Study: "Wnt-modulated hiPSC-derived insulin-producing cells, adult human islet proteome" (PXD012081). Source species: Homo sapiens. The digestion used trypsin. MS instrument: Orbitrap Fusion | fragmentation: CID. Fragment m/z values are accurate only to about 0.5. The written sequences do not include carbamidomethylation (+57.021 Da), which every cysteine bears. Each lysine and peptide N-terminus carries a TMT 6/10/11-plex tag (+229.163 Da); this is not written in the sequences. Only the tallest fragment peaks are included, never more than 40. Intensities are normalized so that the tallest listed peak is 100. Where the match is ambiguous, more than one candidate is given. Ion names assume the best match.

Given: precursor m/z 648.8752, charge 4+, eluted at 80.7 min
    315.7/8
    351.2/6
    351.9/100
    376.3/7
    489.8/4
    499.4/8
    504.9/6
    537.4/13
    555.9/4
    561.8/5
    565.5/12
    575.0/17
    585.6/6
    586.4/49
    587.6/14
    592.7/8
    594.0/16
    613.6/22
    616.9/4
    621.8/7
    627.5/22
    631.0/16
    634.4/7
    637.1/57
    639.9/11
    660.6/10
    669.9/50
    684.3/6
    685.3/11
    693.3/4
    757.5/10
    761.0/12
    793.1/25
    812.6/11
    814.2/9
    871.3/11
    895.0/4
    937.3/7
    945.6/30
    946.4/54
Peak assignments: 376.3 = y1 | 586.4 = y3 | 685.3 = y4 | 814.2 = y5 | 871.3 = y6 | 504.9 = y7^2+ | 565.5 = y13^3+ | 946.4 = y15^2+ | 351.9 = b2^2+ | 499.4 = b5^2+ | 555.9 = b6^2+ | 613.6 = b7^2+ | 693.3 = b8^2+ | 757.5 = b9^2+ | 793.1 = b10^2+ | 669.9 = b14^3+ | 587.6 = y3 13C
Call: KDPVVLDCQAHGEVPIK - 99%
Calculated monoisotopic mass: 2591.4714 Da; Mass error: +0.1 ppm; Matched intensity: 58%; Protein match: Protogenin (PRTG, Q2VWP7); Protein's organism: Homo sapiens; Precursor neutral mass: 2591.472 Da